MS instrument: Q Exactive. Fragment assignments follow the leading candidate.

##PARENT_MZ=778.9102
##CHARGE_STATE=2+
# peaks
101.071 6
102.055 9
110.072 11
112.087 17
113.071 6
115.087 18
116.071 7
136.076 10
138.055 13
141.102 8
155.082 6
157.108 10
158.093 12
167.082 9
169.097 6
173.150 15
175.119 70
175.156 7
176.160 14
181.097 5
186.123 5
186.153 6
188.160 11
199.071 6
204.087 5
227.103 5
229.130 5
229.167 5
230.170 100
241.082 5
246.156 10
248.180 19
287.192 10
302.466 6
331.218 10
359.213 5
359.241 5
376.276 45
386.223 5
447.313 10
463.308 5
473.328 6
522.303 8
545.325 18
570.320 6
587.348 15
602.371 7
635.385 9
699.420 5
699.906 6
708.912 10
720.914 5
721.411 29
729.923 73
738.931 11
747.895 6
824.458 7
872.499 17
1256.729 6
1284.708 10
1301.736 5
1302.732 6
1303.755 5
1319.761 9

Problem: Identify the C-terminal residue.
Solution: The residue is arginine (R).

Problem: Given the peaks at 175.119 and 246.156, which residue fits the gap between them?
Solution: Gap 71.037: alanine (A), residue mass 71.037.

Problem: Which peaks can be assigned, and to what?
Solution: imm. R-17 (112.087); imm. Y (136.076); y1-18 (157.108); y1-17 (158.093); y1 (175.119); y2-17 (229.130); tag ion (230.170); y2 (246.156); b1 (287.192); y3 (359.241); y4 (522.303); b4-17 (570.320); b4 (587.348); y5 (635.385); precursor-98^2+ (729.923); b7-98 (824.458); y8-98 (872.499)

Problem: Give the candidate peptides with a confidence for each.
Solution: (tmt)-GSGRPAS(ph)LYLAR, 99%